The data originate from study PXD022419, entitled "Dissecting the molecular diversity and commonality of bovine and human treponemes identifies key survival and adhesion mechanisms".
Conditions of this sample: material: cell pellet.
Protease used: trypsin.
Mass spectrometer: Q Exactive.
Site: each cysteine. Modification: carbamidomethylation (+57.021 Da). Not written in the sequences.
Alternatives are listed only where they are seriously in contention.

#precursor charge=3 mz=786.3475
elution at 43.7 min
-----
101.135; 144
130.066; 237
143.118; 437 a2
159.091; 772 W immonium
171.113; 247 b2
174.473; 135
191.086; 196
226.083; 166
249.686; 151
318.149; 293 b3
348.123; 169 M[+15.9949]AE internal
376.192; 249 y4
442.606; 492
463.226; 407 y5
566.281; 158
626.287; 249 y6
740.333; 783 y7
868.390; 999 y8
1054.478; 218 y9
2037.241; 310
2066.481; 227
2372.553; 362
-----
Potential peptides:
* AVM[+15.9949]AENSGVNAENWQNYSGGSR	90%
PTMs: oxidation on M3
Theoretical neutral mass: 2356.0138 Da
Precursor mass error: +2.9 ppm
Intensity explained: 65%
Source protein: Glucose/galactose-binding lipoprotein (HMPREF9195_01199, A0AA87NS62)
Residues: 292-313
Neutral mass: 2356.021 Da